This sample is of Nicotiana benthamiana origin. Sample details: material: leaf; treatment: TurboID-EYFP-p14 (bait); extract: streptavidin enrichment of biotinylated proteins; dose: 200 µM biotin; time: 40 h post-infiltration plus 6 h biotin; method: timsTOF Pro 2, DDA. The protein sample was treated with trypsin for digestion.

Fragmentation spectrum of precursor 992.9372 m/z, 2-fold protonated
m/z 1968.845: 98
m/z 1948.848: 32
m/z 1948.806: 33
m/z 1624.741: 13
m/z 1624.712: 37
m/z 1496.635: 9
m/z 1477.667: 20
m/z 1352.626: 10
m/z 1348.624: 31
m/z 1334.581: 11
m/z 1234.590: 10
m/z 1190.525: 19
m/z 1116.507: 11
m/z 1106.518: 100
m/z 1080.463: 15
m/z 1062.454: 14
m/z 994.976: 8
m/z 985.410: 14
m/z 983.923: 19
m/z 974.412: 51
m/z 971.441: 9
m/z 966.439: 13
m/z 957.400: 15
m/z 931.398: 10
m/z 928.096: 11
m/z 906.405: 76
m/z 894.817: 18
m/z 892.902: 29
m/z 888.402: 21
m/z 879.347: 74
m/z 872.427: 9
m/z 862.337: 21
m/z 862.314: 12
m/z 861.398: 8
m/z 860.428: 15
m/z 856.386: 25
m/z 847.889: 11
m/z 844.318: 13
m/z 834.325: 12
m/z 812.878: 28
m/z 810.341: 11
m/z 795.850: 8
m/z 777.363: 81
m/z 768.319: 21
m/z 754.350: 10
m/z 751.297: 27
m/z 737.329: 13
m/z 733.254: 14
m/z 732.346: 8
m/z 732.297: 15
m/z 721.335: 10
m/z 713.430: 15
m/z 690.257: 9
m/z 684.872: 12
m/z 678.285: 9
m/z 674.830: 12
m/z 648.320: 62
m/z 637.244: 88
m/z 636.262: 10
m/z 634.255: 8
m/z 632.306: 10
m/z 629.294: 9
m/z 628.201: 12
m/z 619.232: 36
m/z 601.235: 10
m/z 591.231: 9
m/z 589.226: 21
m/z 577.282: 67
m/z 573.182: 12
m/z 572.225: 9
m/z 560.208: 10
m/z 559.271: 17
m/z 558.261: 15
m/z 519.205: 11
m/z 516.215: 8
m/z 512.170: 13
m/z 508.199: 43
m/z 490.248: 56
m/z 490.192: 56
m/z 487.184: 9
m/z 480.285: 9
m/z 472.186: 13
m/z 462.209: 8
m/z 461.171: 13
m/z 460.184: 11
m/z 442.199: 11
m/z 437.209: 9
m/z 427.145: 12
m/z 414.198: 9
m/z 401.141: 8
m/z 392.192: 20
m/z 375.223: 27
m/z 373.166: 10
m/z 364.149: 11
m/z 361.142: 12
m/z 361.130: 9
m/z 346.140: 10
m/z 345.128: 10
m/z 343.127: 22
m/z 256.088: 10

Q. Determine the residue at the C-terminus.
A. Lysine (K)

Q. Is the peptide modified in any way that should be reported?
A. Negative.

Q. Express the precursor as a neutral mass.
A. First m/z − 1.00728, then × 2: 1983.860 Da.

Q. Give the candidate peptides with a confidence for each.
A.
1. DSASFENQLSEEASDVEK | 99%

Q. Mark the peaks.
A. 375.223: y3, 490.248: y4, 577.282: y5, 648.320: y6, 777.363: y7, 906.405: y8, 1106.518: y10, 1234.590: y11, 1348.624: y12, 1477.667: y13, 1624.741: y14, 812.878: y14^2, 856.386: y15^2, 361.130: b4, 508.199: b5, 637.244: b6, 751.297: b7, 879.347: b8, 559.271: y5-H2O, 888.402: y8-H2O, 256.088: b3-H2O, 343.127: b4-H2O, 490.192: b5-H2O, 619.232: b6-H2O, 862.314: b8-NH3, 974.412: b9-H2O, 983.923: p-H2O^2, 346.140: int(SFE-H2O), 364.149: int(SFE)

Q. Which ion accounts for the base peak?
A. m/z 1106.518 is identified as y10, representing the last 10 residues (LSEEASDVEK), charge 1+.

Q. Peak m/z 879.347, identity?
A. The signal at m/z 879.347 is annotated b8: the first 8 residues (DSASFENQ), charge 1+.

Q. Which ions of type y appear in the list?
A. y3, y4, y5, y6, y7, y8, y10, y11, y12, y13, y14 and y15.

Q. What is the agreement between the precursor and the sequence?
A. We calculate m/z 992.9345, so the error is +2.7 ppm.